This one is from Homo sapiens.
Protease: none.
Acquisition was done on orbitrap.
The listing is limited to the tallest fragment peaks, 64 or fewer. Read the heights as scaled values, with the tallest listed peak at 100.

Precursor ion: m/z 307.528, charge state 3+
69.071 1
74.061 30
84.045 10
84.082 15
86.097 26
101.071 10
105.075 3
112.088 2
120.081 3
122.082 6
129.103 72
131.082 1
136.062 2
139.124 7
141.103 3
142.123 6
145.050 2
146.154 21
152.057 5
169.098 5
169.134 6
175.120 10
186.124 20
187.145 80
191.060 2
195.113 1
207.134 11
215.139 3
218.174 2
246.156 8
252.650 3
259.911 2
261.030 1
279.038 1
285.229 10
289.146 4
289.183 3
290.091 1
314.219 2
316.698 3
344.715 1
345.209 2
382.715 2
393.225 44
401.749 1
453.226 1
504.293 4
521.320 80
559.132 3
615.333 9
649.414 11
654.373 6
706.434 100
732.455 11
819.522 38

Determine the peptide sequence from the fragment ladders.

The uncharged mass of the precursor at m/z 307.528 (3+) is 919.562 Da.

The y series goes from the C-terminus, and its starting value is water plus a proton (19.018):
y1 175.120: +156.102 = R
y2 246.156: +71.036 = A
y3 393.225: +147.069 = F
y4 521.320: +128.095 = K
y5 649.414: +128.094 = K
y6 706.434: +57.020 = G
y7 819.522: +113.088 = L/I
MH+ - last y ion: 101.05 = T

Assigned peptide TIGKKFAR, theoretical mass 919.560 Da. These steps cannot tell L from I.

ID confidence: 99%
Ion assignments: a1 (74.06); K-NH3 immonium (84.08); L/I immonium (86.10); R-NH3 immonium (112.09); F immonium (120.08); y1 (175.12); GK internal (186.12); a2 (187.15); b2 (215.14); y2 (246.16); y4-NH3^2 (252.65); GKK internal (314.22); y5-NH3^2 (316.70); y6-NH3^2 (345.21); y3 (393.23); y7-NH3^2 (401.75); y4-NH3 (504.29); y4 (521.32); y5 (649.41); y6 (706.43); y7 (819.52)